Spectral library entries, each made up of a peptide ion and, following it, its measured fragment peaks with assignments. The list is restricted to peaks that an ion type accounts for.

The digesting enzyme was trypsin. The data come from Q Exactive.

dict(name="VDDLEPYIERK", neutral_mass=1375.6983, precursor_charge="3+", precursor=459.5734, ions=[(129.1022, 15, "y1-H2O"), (136.0756, 19, "Imm-Y"), (187.1077, 15, "a2"), (215.1018, 10, "b2"), (286.1868, 4, "y2-NH3"), (330.1292, 11, "b3"), (344.1454, 14, "internal DDL"), (374.2054, 4, "internal PYI"), (399.2348, 3, "internal IER"), (403.2318, 19, "y6 2+"), (415.2278, 5, "y3-NH3"), (432.2568, 13, "y3"), (503.2512, 3, "internal LEPY"), (545.3405, 27, "y4"), (659.3503, 6, "internal PYIER"), (708.4034, 24, "y5"), (787.4433, 3, "y6-H2O"), (788.4263, 11, "y6-NH3"), (805.4557, 100, "y6"), (916.4874, 6, "y7-H2O"), (934.4999, 9, "y7")])
Estimated confidence: almost certain, 99%

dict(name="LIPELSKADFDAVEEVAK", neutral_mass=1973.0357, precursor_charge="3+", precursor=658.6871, ions=[(120.0810, 68, "Imm-F"), (129.1024, 100, "y1-H2O"), (130.0864, 17, "y1-NH3"), (147.1128, 26, "y1"), (199.1805, 86, "a2"), (200.1395, 14, "y2-H2O"), (201.1234, 28, "y2-NH3"), (218.1500, 33, "y2"), (227.1753, 22, "b2"), (286.1380, 9, "internal DAV"), (300.1544, 11, "internal AVE"), (317.2185, 16, "y3"), (340.1879, 22, "internal IPE"), (358.1609, 14, "internal VEE"), (446.2633, 13, "y4"), (575.3024, 27, "y5"), (626.3516, 9, "internal PELSKA"), (674.3757, 17, "y6"), (745.4097, 24, "y7"), (860.4421, 16, "y8"), (1007.5065, 12, "y9"), (1122.5314, 11, "y10"), (1193.5704, 16, "y11")])
Estimated confidence: almost certain, 99%